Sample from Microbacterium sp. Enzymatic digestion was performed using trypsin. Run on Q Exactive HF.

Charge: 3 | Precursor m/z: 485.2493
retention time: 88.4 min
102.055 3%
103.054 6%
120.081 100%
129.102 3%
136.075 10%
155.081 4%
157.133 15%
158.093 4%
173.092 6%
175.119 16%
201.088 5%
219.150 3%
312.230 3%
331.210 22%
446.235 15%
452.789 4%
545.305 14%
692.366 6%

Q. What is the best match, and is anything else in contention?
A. AEISDVFFVDGVR [99%]

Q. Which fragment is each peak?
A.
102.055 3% immonium E
103.054 6% n/a
120.081 100% immonium F
129.102 3% n/a
136.075 10% n/a
155.081 4% n/a
157.133 15% n/a
158.093 4% y1-NH3+
173.092 6% a2+
175.119 16% y1+
201.088 5% b2+
219.150 3% n/a
312.230 3% n/a
331.210 22% y3+
446.235 15% y4+
452.789 4% n/a
545.305 14% y5+
692.366 6% y6+

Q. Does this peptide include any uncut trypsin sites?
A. No missed sites.

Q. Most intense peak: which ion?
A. You are looking at immonium F at m/z 120.081, which corresponds to the immonium ion of phenylalanine.

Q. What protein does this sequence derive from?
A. Thiolase family protein (NMQ05_08500, A0ACD4BAB6, Microbacterium maritypicum), residues 2 to 14; it is shared, with other genes numbering 3.

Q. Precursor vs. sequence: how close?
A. Computed m/z 485.2489, giving +0.8 ppm error.